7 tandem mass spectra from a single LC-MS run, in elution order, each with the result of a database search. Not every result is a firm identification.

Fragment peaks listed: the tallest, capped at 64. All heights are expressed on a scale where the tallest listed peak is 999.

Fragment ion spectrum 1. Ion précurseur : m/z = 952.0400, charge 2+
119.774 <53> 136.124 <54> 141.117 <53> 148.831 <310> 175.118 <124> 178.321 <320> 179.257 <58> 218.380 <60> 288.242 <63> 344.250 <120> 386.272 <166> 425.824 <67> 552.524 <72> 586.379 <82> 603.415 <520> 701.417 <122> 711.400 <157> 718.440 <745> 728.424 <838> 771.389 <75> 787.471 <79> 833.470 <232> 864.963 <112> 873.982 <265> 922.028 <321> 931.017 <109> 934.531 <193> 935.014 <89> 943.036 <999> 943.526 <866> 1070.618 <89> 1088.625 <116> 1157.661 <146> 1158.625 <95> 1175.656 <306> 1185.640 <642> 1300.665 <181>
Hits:
#1 (+229.16)-RQVDQLTN(+0.98)DK(+229.16)AR (0.99)
Peak assignments:
943.036,prec-H2O++
943.526,prec-NH3++
728.424,b4
718.440,y4
1185.640,b8
603.415,y3
1175.656,y8
833.470,y5
1300.665,b9
386.272,b1
711.400,b4-NH3
1157.661,y8-H2O
175.118,y1
701.417,y4-NH3
1158.625,y8-NH3
1070.618,b7
586.379,y3-NH3

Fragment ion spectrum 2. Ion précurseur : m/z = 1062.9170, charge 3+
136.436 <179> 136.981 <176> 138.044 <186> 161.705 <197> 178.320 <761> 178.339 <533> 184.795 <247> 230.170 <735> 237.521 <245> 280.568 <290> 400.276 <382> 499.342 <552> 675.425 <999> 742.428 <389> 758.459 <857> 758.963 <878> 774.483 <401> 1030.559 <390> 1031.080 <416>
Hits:
#1 (+229.16)-VAVTSSSSSSSSSSSIPSAEK(+229.16)VPTTK(+229.16) selected as M+1 (0.60)
Peak assignments:
675.425,y4
758.963,y10++ M+1
758.459,y10++
230.170,tag ion
499.342,b3
774.483,y5
742.428,PSAEK(+229.16) internal
400.276,b2

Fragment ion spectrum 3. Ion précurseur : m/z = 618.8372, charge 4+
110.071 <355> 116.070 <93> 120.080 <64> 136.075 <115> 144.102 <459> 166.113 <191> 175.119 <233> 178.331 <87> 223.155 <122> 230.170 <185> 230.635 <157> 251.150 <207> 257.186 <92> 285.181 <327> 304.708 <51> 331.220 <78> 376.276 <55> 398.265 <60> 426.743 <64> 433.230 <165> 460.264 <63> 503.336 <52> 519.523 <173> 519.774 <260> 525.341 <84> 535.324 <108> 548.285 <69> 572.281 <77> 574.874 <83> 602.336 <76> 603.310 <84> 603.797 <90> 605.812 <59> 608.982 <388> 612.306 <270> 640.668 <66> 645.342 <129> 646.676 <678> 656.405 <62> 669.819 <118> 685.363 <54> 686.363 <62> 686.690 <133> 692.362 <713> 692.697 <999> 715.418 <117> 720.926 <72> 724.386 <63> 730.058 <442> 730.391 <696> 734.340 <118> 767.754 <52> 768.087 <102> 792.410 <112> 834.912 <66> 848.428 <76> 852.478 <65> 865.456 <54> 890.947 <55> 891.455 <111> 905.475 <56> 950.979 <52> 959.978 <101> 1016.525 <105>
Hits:
#1 (+229.16)-VILHLK(+72.02)EDQTEYLEERR (0.65)
Peak assignments:
110.071,immonium H
612.306,y9++
175.119,y1
166.113,y2++
230.170,tag ion
433.230,y6++
230.635,y3++
669.819,y10++
734.340,y11++
136.075,immonium Y
891.455,y13++ M+1
603.797,y9-NH3++
331.220,y2
572.281,y4-NH3
848.428,y6-NH3
460.264,y3
890.947,y13++
865.456,y6
685.363,y5-NH3
503.336,b6++

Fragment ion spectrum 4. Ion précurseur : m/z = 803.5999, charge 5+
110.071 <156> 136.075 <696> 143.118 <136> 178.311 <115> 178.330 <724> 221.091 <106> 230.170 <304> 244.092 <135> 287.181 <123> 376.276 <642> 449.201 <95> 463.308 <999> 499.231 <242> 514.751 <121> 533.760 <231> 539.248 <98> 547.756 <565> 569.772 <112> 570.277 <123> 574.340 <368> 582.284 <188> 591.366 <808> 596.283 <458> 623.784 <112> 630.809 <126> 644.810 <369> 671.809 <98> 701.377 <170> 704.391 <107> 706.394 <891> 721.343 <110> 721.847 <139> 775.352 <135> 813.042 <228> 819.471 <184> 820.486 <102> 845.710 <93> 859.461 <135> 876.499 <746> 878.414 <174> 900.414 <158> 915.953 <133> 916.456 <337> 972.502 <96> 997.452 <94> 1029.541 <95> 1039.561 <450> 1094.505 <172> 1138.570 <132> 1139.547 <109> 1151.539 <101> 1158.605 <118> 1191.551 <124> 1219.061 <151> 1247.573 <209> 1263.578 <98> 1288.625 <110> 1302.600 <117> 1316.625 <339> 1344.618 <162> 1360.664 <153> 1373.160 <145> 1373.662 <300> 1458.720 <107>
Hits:
#1 YGPQYGHPPPPPPPPEYGPHADSPVLMVYGLDQSK(+229.16) (0.90)
Peak assignments:
463.308,y2
706.394,y4
591.366,y3
876.499,y6
136.075,immonium Y
376.276,y1
547.756,b10++
596.283,b11++
1039.561,y7
644.810,b12++
574.340,y3-NH3
1316.625,b25++
230.170,tag ion
1373.662,b26++ M+1
499.231,b9++
819.471,y5
1094.505,b10
110.071,immonium H
1373.160,b26++
244.092,DQ internal
1191.551,b11
287.181,y3-H2O++
221.091,b2
539.248,b10-NH3++
449.201,YGLD internal
997.452,b9

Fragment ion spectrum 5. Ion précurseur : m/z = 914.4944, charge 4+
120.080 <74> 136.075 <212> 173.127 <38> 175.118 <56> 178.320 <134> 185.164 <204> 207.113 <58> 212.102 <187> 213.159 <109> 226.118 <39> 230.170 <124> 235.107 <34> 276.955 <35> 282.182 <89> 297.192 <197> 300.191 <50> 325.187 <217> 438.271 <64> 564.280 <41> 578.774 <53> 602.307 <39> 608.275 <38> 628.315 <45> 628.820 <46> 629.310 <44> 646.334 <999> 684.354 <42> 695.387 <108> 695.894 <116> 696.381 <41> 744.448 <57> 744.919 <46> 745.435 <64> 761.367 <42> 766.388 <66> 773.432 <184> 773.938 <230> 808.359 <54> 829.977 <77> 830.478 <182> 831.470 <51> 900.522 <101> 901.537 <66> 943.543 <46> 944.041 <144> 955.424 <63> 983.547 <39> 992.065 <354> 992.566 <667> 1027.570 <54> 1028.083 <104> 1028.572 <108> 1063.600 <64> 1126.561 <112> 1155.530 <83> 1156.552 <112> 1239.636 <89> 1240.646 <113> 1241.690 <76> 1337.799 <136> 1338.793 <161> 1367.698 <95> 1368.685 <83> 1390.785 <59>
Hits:
#1 IVSLFAEHNDLQYAAPGGLIGVGTK(+229.16)IDPTLC(+57.02)R (0.90)
Peak assignments:
646.334,y5
992.566,y17++ M+1
992.065,y17++
773.938,y12++ M+1
325.187,PGGL internal
136.075,immonium Y
185.164,a2
212.102,PGG internal
773.432,y12++
230.170,tag ion
695.894,y10++ M+1
1240.646,b11 M+1
1126.561,b10
213.159,b2
695.387,y10++
1367.698,b12
282.182,b3-H2O
1239.636,b11
829.977,y13++
120.080,immonium F
438.271,PGGLI internal
207.113,YA-CO internal
175.118,y1
1027.570,y18++
300.191,b3
744.919,y11++
943.543,y16++
628.315,y5-H2O
629.310,y5-NH3
684.354,b12++
761.367,y6
983.547,y17-NH3++
226.118,APG internal
235.107,YA internal

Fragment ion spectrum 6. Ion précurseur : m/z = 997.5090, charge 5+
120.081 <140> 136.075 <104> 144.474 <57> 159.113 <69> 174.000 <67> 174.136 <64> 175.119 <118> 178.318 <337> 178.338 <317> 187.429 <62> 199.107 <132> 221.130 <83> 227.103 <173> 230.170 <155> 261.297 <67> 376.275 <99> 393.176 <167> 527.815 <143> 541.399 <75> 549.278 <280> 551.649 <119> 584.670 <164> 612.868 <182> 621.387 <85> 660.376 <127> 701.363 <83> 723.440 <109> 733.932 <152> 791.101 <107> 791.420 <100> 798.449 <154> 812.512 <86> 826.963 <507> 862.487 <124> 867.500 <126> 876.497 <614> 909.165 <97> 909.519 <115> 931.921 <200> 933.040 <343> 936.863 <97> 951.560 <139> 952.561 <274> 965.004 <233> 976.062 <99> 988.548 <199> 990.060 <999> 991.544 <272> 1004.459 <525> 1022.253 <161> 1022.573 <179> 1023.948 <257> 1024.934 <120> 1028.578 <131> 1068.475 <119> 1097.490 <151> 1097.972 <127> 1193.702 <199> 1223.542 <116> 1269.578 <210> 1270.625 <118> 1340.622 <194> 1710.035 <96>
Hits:
#1 (+229.16)-MK(+229.16)QHAAVLEEGVLNPETTVVAIFPSPMMYAGPTEVQWHC(+57.02)R selected as M+1 (0.90)
Peak assignments:
990.060,b14++
876.497,b12++
826.963,b11++
933.040,b13++
1023.948,y17++
1269.578,y10
931.921,y15++
1340.622,y11
612.868,b7++
227.103,PE internal
584.670,b12+++
230.170,tag ion
798.449,b10++
733.932,b9++
1097.490,y18++
527.815,b5++
120.081,immonium F
199.107,PT internal
660.376,b14+++
867.500,b12-H2O++
551.649,b11+++
175.119,y1
136.075,immonium Y

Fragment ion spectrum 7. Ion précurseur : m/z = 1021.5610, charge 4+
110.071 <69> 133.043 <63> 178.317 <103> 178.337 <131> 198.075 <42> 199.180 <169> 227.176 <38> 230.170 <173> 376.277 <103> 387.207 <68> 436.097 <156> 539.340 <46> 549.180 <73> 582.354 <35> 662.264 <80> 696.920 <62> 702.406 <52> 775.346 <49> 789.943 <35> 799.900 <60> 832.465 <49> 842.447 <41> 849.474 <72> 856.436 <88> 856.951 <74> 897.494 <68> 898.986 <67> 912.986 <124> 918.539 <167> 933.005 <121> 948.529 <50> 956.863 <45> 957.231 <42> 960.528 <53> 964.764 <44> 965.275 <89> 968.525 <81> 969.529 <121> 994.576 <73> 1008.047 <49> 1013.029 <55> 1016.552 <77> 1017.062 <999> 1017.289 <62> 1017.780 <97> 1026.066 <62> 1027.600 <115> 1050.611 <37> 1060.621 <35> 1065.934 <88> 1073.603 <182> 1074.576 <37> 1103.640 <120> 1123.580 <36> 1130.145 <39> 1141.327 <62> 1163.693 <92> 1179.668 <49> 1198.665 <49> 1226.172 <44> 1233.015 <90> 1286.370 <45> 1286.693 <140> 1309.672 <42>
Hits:
#1 LIC(+57.02)C(+57.02)DILDVLDK(+229.16)HLIPAANTGESK(+229.16)VFYYK(+229.16) (0.99)
Peak assignments:
1017.062,y14++
1073.603,y15++
230.170,tag ion
199.180,a2
918.539,y18+++
436.097,C(+57.02)C(+57.02)D internal
1286.693,y27+++ M+1
912.986,b13++
933.005,y12++
969.529,b14++
1103.640,y23+++
1027.600,y21+++
376.277,y1
1233.015,y26+++
1065.934,y22+++
968.525,y13++
662.264,b5
549.180,IC(+57.02)C(+57.02)D internal
994.576,y20+++
849.474,y4
110.071,immonium H
897.494,y11++
387.207,b3
133.043,immonium C(cam)
1026.066,b15++
696.920,y7++
1017.289,prec-NH3++++
1141.327,y24+++
960.528,b14-H2O++
702.406,y3
948.529,y5
775.346,b6
1008.047,y14-H2O++
1179.668,y25+++
1198.665,y17++
539.340,y2
1286.370,y27+++
956.863,y19+++
1130.145,y16++
227.176,b2
1074.576,b16++
789.943,y9++

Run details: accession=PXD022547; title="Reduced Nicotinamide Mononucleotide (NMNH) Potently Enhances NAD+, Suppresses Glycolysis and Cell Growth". The biological material was derived from Homo sapiens. Sample details: material: cultured cells. Protease for the digest: trypsin. Spectra were acquired by HCD fragmentation; the instrument was Orbitrap Fusion Lumos.